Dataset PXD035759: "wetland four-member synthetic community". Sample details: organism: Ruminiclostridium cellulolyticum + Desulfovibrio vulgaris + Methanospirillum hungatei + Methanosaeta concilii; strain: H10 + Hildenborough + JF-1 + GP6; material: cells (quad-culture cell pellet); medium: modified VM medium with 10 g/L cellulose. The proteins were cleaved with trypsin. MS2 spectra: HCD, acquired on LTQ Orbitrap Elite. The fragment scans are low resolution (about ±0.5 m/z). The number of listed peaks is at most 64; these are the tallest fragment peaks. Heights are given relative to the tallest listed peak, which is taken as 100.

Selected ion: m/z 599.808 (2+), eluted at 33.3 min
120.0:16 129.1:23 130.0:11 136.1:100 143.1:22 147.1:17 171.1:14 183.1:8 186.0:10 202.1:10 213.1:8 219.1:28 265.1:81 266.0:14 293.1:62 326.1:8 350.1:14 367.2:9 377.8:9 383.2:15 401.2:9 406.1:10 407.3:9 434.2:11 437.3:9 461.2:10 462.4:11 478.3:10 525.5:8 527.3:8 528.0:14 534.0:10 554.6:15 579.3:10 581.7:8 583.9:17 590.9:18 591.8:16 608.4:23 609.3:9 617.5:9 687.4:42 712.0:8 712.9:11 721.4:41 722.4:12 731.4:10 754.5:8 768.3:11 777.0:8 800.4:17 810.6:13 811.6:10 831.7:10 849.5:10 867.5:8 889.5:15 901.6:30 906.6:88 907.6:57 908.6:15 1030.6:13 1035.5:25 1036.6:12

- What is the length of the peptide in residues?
  10 residues in total.

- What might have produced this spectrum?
  YEGQLSNFIK (near certain, 99%)

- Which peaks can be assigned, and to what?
  906.6 is y8 | 265.1 is a2 | 293.1 is b2 | 907.6 is y8 13C | 721.4 is y6 | 1035.5 is y9 | 608.4 is y5 | 129.1 is y1-H2O | 590.9 is parent-H2O 2+ | 147.1 is y1 | 120.0 is immonium F | 889.5 is y8-NH3 | 350.1 is b3 | 1036.6 is y9 13C | 722.4 is y6 13C | 478.3 is b4 | 849.5 is y7 | 461.2 is b4-NH3 | 609.3 is y5 13C

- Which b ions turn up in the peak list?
  b2, b3 and b4.

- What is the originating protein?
  DivIVA family protein (Ccel_2210, B8I4P8, Ruminiclostridium cellulolyticum), residues 133 to 142.

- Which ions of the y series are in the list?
  y1, y5, y6, y7, y8 and y9.

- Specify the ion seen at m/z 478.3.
  m/z 478.3 represents b4, namely the first 4 residues (YEGQ), charge 1+.